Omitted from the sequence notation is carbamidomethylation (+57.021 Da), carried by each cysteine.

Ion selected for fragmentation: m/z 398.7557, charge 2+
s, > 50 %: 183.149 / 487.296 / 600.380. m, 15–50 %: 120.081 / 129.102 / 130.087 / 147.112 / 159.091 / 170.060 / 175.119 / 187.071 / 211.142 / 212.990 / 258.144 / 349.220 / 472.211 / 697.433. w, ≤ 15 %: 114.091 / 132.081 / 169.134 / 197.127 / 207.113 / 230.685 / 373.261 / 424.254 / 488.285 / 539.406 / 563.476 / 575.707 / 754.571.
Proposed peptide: VPLNVVR
Conf.: very high
Precursor error: +0.2 ppm | Protein match: Trigger factor (tig, S7WL63) | Protein positions: 49-55 | Precursor neutral mass: 795.497 Da | Order taken from the database: none
Assignments:
| m/z | ion |
|---|---|
| 175.119 | y1 |
| 487.296 | y4 |
| 600.380 | y5 |
| 697.433 | y6 |
| 349.220 | y6 2+ |
| 197.127 | b2 |
| 424.254 | b4 |
| 169.134 | a2 |
| 183.149 | PL-CO internal |
| 211.142 | PL internal |

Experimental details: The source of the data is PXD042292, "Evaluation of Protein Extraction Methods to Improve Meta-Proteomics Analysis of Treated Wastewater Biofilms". Protease used: trypsin. Measured on Q Exactive HF.